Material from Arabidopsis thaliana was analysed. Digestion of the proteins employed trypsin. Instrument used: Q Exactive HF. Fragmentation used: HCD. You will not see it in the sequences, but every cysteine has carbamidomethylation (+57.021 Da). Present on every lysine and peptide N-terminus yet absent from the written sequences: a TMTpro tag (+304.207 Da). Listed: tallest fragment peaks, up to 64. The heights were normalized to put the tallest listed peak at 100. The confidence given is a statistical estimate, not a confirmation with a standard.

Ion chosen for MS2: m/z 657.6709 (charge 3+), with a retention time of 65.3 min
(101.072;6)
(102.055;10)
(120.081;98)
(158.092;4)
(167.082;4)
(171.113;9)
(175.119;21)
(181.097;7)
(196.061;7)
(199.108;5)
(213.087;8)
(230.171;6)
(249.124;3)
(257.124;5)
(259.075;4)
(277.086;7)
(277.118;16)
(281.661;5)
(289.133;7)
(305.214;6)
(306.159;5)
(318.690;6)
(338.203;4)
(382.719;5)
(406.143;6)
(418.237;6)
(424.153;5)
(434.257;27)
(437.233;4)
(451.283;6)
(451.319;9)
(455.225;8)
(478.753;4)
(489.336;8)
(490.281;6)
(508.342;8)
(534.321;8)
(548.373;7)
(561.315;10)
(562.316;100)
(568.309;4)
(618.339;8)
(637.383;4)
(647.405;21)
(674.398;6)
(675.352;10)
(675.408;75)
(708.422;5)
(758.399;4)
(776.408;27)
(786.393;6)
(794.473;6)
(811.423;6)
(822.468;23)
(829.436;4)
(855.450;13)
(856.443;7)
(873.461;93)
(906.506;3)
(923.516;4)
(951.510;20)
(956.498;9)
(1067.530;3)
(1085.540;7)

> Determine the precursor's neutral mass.
Multiplying (m/z − 1.00728) by 3 gives a neutral mass of 1969.991 Da.

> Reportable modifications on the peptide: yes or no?
Yes, the peptide carries oxidation on M6.

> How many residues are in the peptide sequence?
The peptide is 15 residues long.

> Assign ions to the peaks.
175.119 y1 +R; 306.159 y2 +M; 490.281 y4 +AI; 561.315 y5 +A; 618.339 y6 +G; 776.408 y8 +TG; 873.461 y9 +P; 437.233 y9^2; 434.257 b1 +E; 562.316 b2 +Q; 822.468 b4 +IF; 951.510 b5 +E; 158.092 y1-NH3; 289.133 y2-NH3; 758.399 y8-H2O; 855.450 y9-H2O; 956.498 y10-CH4SO; 1085.540 y11-CH4SO; 534.321 a2; 647.405 a3; 794.473 a4; 923.516 a5; 171.113 PT-CO internal; 181.097 PT-H2O internal; 199.108 PT internal; 249.124 FE-CO internal; 257.124 GGAA internal; 259.075 EM(ox)-H2O internal; 277.086 EM(ox) internal; 277.118 FE internal; 406.143 FEM(ox)-H2O internal; 424.153 FEM(ox) internal; 455.225 PTGGAA internal; 101.072 Imm-Q; 102.055 Imm-E; 120.081 Imm-F; 305.214 cleaved tag

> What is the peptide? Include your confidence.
{"EQIFEM(ox)PTGGAAIMR": "confident, 99%"}

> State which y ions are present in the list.
y1, y2, y4, y5, y6, y8 and y9.

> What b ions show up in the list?
b1, b2, b4 and b5.

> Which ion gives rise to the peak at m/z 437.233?
m/z: 437.233 | Ion: y9^2 | Description: the last 9 residues (PTGGAAIMR), charge 2+

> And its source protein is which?
Photosystem I reaction center subunit II-1, chloroplastic (psaD1, Q9S7H1), residues 107 to 121 (other genes whose proteins hold it: 2).